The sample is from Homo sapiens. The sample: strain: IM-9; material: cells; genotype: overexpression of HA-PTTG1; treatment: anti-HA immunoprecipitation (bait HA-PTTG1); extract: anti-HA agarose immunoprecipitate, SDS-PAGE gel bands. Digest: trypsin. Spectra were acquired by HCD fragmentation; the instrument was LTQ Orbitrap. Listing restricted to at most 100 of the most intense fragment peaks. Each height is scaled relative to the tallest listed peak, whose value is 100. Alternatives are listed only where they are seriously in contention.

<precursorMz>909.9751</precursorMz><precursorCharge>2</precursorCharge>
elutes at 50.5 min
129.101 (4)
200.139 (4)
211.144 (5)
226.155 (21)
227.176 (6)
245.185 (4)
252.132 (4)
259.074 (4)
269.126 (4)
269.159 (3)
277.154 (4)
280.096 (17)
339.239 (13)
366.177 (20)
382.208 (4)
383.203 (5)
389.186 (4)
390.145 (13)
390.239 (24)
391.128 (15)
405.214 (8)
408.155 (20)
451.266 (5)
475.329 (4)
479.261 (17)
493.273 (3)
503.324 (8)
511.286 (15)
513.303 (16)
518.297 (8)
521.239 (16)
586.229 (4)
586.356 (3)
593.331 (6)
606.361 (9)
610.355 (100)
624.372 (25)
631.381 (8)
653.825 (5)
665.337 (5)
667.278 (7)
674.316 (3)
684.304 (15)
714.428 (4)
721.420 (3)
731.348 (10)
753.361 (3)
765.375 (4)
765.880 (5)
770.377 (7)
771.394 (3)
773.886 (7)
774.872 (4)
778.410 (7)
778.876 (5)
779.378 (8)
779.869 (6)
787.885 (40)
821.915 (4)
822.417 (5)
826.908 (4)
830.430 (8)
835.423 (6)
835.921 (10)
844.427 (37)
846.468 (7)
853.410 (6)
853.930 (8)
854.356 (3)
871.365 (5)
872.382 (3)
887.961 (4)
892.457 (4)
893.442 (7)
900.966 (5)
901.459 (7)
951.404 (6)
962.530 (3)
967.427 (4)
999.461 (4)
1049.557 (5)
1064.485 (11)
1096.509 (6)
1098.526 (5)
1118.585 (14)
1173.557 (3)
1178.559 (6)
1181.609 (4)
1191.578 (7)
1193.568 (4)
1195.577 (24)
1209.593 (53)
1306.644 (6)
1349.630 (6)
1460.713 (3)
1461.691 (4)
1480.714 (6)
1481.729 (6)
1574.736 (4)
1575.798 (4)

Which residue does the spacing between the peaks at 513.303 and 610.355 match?
The gap equals 97.052 and corresponds to proline (P), which has a residue mass of 97.053.

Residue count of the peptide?
18 residues.

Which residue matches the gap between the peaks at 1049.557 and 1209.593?
The interval measures 160.036 and matches cysteine (C) with carbamidomethylation, residue mass 160.031.

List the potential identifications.
1. IPKPSTPPGSSC[+57.0215]PPGNIL (prob. 99%)

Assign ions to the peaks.
y6 at 610.36, b12 at 1209.59, b16^2+ at 787.89, b17^2+ at 844.43, b6 at 624.37, y12 at 1195.58, internal PK at 226.16, internal PPGN at 366.18, internal PPGNI at 479.26, y5 at 513.30, internal PKPST at 511.29, b3 at 339.24, b17-17^2+ at 835.92, b6-18 at 606.36, b16-17^2+ at 779.38, prec-17^2+ at 901.46, b12-18 at 1191.58, y12-17 at 1178.56, y2-18 at 227.18, b13 at 1306.64, b17-18^2+ at 835.42, y15 M+1 at 1481.73, y6-17 at 593.33, y15 at 1480.71, b11 at 1049.56, b2 at 211.14, y11 at 1098.53, b16-18^2+ at 778.88, prec-18^2+ at 900.97, b13^2+ at 653.83, internal PPGSSC[+57.0215] at 586.23, y2 at 245.19, internal PGNI at 382.21, internal PGN at 269.13, internal PPG at 252.13, b10 at 962.53, b15 at 1460.71, b7 at 721.42, y7-17 at 753.36

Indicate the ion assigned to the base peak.
Ion y6 is the peak at m/z 610.355: the last 6 residues (PPGNIL), charge 1+.